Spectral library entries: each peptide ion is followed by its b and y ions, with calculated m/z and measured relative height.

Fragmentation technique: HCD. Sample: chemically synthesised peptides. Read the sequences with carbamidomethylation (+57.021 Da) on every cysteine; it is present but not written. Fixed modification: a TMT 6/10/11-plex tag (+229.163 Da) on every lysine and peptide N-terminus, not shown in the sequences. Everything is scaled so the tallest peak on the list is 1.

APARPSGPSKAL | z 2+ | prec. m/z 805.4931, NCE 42
301.21 Th / 1.00 b1,
398.26 Th / 0.04 b2,
469.30 Th / 0.12 b3,
493.30 Th / 0.04 y8 2+,
560.40 Th / 0.09 y3,
571.35 Th / 0.05 y9 2+,
625.40 Th / 0.39 b4,
655.39 Th / 0.20 y11 2+,
704.43 Th / 0.26 b10 2+,
739.95 Th / 0.11 b11 2+,
744.48 Th / 0.16 y5,
801.50 Th / 0.18 y6,
809.48 Th / 0.03 b6,
866.50 Th / 0.04 b7,
888.54 Th / 0.07 y7,
985.59 Th / 0.62 y8,
1050.59 Th / 0.05 b9,
1309.78 Th / 0.32 y11

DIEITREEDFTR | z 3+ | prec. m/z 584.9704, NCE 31
175.12 Th / 0.30 y1,
345.20 Th / 0.10 b1,
423.24 Th / 0.50 y3,
583.79 Th / 0.30 y9 2+,
587.32 Th / 0.40 b3,
665.84 Th / 1.00 b9 2+,
700.41 Th / 0.10 b4,
704.86 Th / 0.20 y11 2+,
739.37 Th / 0.20 b10 2+,
789.90 Th / 0.10 b11 2+,
796.35 Th / 0.10 y6

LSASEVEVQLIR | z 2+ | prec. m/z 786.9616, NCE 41
175.12 Th / 0.83 y1,
288.20 Th / 0.13 y2,
343.25 Th / 0.52 b1,
401.29 Th / 0.16 y3,
430.29 Th / 0.39 b2,
501.32 Th / 0.22 b3,
529.35 Th / 0.12 y4,
588.36 Th / 0.20 b4,
628.41 Th / 0.51 y5,
717.40 Th / 1.00 b5,
757.46 Th / 0.09 y6,
816.47 Th / 0.50 b6,
856.53 Th / 0.27 y7,
945.51 Th / 0.95 b7,
985.57 Th / 0.10 y8,
1044.58 Th / 0.31 b8,
1072.60 Th / 0.21 y9,
1143.64 Th / 0.18 y10,
1172.64 Th / 0.17 b9,
1230.67 Th / 0.53 y11,
1285.72 Th / 0.02 b10,
1398.80 Th / 0.12 b11

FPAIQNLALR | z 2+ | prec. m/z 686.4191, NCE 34
175.12 Th / 0.23 y1,
288.20 Th / 0.02 y2,
359.24 Th / 0.02 y3,
377.24 Th / 0.88 b1,
472.32 Th / 0.02 y4,
474.29 Th / 0.02 b2,
498.30 Th / 0.08 y9 2+,
545.33 Th / 0.10 b3,
586.37 Th / 0.03 y5,
658.41 Th / 0.15 b4,
714.43 Th / 0.06 y6,
786.47 Th / 0.07 b5,
827.51 Th / 0.05 y7,
898.55 Th / 0.05 y8,
900.51 Th / 0.09 b6,
995.60 Th / 1.00 y9,
1013.60 Th / 0.05 b7,
1084.64 Th / 0.07 b8,
1197.72 Th / 0.04 b9

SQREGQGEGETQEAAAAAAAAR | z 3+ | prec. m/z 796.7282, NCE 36
175.12 Th / 0.28 y1,
301.18 Th / 0.02 b3 2+,
317.20 Th / 0.05 b1,
365.71 Th / 0.05 b4 2+,
388.23 Th / 0.09 y4,
458.25 Th / 0.05 b6 2+,
459.27 Th / 0.14 y5,
486.76 Th / 0.02 b7 2+,
530.30 Th / 0.35 y6,
551.28 Th / 0.33 b8 2+,
579.79 Th / 0.05 b9 2+,
601.34 Th / 0.37 y7,
644.31 Th / 0.65 b10 2+,
672.38 Th / 0.44 y8,
694.83 Th / 0.21 b11 2+,
743.42 Th / 0.58 y9,
758.86 Th / 0.51 b12 2+,
823.38 Th / 1.00 b13 2+,
858.90 Th / 0.53 b14 2+,
872.46 Th / 0.42 y10,
894.41 Th / 0.40 y19 2+,
929.94 Th / 0.35 b16 2+,
965.46 Th / 0.26 b17 2+,
972.46 Th / 0.07 y20 2+,
1000.52 Th / 0.19 y11,
1000.98 Th / 0.16 b18 2+,
1036.50 Th / 0.19 b19 2+,
1072.01 Th / 0.05 b20 2+,
1101.56 Th / 0.26 y12,
1107.53 Th / 0.14 b21 2+,
1287.63 Th / 0.23 y14,
1473.69 Th / 0.05 y16

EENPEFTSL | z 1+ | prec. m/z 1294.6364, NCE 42
132.10 Th / 0.01 y1,
219.13 Th / 0.04 y2,
359.21 Th / 1.00 b1,
488.26 Th / 0.89 b2,
602.30 Th / 0.60 b3,
699.35 Th / 0.15 b4,
828.39 Th / 0.14 b5,
975.46 Th / 0.02 b6